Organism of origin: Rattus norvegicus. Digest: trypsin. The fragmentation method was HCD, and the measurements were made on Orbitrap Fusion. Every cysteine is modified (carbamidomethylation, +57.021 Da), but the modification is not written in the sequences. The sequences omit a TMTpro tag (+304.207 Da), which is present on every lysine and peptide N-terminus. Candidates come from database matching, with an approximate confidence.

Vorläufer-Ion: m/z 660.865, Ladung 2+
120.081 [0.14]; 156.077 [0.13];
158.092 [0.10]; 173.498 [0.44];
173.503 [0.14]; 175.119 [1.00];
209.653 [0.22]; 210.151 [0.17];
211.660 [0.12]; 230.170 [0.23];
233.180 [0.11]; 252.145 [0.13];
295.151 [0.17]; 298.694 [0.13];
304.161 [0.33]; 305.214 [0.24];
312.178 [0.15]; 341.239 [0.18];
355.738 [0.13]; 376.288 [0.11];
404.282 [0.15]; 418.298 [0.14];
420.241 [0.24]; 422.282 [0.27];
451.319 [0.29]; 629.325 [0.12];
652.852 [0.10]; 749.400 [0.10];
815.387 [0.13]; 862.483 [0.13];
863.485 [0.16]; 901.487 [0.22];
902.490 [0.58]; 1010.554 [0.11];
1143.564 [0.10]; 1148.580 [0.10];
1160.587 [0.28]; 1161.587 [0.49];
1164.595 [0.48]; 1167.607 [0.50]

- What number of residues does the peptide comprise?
  Residues: 8.

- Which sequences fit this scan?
  DLESLFHR [98%]

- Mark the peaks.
  immonium F	120.081
y1-17	158.092
y1	175.119
y2-17	295.151
tag ion	305.214
y2	312.178
b1	420.241
b4	749.400
b5	862.483
y7	901.487

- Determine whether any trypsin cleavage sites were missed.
  None were missed.

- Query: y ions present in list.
  y1, y2 and y7.

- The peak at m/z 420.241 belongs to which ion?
  You are looking at b1 at m/z 420.241, which corresponds to the first residue (D), charge 1+.